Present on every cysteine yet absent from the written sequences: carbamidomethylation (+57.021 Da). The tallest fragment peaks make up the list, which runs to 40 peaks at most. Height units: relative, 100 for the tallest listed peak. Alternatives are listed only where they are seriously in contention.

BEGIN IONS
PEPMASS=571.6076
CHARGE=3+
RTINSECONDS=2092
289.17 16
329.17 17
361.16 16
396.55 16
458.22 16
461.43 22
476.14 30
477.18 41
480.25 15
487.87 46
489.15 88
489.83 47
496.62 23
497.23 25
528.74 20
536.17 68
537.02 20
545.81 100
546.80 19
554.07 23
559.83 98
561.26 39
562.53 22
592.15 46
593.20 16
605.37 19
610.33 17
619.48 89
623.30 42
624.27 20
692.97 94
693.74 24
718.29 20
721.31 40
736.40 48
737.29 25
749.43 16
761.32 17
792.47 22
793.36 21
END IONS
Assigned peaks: y2 +NR = 289.17, y4 +GM = 477.18, y5 +D = 592.15, y6 +E = 721.31, y6(2+) = 361.16, y9(2+) +NAA = 489.15, y10(2+) +I = 545.81, y11(2+) +F = 619.48, y12(2+) +F = 692.97, y13(2+) +I = 749.43, b4 = 329.17, b5 +F = 476.14, b6 +F = 623.30, b7 +I = 736.40, b9(2+) +NA = 461.43, b10(2+) +A = 497.23, b11(2+) +E = 561.26, b5-H2O = 458.22, b6-H2O = 605.37, b7-H2O = 718.29, b10-H2O(2+) = 487.87, y5+i = 593.20, b6+i = 624.27, b7+i = 737.29
Likeliest peptide: GASIFFINAAEDGMNR 0.99
Formula: C74H113N21O24S | Calculated mass: 1711.7988 Da | Share of listed intensity explained: 66% | Backbone bonds with an ion: 10 of 15 | Residues whose order the peaks leave open: G1-S3, N8-A9, G13-M14, N15-R16

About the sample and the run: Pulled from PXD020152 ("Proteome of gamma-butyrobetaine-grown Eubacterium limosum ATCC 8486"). Sample from Eubacterium limosum. Sample details: strain: ATCC 8486; genome: CP019962.1; material: cells; treatment: gamma-butyrobetaine as growth substrate; dose: 50 mM; medium: defined anaerobic low salt medium. Proteins were proteolysed with trypsin. The data come from Orbitrap Fusion. Fragment masses are of low resolution, good to about 0.5 m/z.